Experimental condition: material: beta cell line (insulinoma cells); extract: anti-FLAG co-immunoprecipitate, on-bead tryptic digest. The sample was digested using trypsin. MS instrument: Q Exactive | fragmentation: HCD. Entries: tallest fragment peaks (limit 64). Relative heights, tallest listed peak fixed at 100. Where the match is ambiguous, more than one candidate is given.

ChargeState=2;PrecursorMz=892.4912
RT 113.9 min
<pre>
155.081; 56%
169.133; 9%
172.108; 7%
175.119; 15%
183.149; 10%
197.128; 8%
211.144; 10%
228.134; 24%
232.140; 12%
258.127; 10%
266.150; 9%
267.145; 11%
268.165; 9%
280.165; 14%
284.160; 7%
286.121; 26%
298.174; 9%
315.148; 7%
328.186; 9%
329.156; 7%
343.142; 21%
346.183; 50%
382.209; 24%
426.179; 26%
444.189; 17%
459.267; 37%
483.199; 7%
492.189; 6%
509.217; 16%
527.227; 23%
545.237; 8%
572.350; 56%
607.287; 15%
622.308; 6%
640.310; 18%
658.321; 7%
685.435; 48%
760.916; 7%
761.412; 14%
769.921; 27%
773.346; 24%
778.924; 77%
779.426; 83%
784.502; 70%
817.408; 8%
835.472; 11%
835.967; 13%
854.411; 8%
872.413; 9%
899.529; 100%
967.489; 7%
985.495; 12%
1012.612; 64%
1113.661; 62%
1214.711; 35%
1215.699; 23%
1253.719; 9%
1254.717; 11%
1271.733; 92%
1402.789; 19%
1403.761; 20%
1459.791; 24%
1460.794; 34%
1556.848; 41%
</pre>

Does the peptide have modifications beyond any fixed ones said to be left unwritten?
Yes (carbamylation on the N-terminus).

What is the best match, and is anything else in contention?
[Carbamyl]-ALPGMGTTIDVILINGR
Confidence in the match: 85%
Other possibilities: none

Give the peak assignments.
m/z 175.12: y1
m/z 232.14: y2
m/z 346.18: y3
m/z 459.27: y4
m/z 572.35: y5
m/z 685.44: y6
m/z 784.50: y7
m/z 899.53: y8
m/z 1012.61: y9
m/z 1113.66: y10
m/z 1214.71: y11
m/z 1271.73: y12
m/z 1459.79: y14
m/z 1556.85: y15
m/z 778.92: y15^2
m/z 835.47: y16^2
m/z 228.13: b2
m/z 382.21: b4
m/z 329.16: y3-17
m/z 1253.72: y12-18
m/z 769.92: y15-18^2
m/z 155.08: PG internal
m/z 183.15: LP-28 internal
m/z 211.14: LP internal
m/z 268.17: LPG internal
m/z 286.12: PGM internal
m/z 328.19: IDV internal
m/z 343.14: PGMG internal
m/z 444.19: PGMGT internal
m/z 545.24: PGMGTT internal
m/z 779.43: y15^2 iso1
m/z 835.97: y16^2 iso1
m/z 1254.72: y12-18 iso1
m/z 1460.79: y14 iso1

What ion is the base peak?
Peak m/z 899.529 -> y8: the last 8 residues (DVILINGR), charge 1+.

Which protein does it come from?
Eukaryotic translation initiation factor 5B (Eif5b, B2GUV7), residues 861 to 877 (other genes whose proteins hold it: 2).